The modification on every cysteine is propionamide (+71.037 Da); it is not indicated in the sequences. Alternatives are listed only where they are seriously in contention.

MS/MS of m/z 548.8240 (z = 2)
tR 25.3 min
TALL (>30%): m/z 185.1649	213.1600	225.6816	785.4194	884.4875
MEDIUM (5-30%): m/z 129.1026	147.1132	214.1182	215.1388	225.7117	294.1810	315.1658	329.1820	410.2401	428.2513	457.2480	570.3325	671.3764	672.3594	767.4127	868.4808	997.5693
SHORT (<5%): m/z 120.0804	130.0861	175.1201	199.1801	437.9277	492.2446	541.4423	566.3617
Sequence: VLVNTIYFK
Assignment confidence: confident, 99%
Competing matches: none in contention
Mods: none | Precursor mass error: +0.6 ppm | Share of listed intensity explained: 82% | Bond coverage: 8 of 8 | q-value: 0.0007 | Stretches of unproven order: none
Peak identities: 120.0804 imm(F), 129.1026 y1-H2O, 130.0861 y1-NH3, 147.1132 y1, 185.1649 a2, 213.1600 b2, 214.1182 int. VN, 215.1388 int. TI, 294.1810 y2, 315.1658 int. VNT, 329.1820 int. NTI, 428.2513 int. LVNT, 457.2480 y3, 492.2446 int. NTIY, 570.3325 y4, 671.3764 y5, 767.4127 y6-H2O, 785.4194 y6, 884.4875 y7, 997.5693 y8

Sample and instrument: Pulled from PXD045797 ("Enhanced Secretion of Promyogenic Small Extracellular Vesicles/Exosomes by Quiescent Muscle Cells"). This one is from Mus musculus. Experimental condition: strain: C2C12A2 myoblast subclone; material: small extracellular vesicles (exosomes) from culture supernatant; extract: ultracentrifugation exosome pellet, SDS-PAGE in-gel trypsin digest. The digesting enzyme was trypsin. Instrument and fragmentation method: Orbitrap Exploris 240, HCD.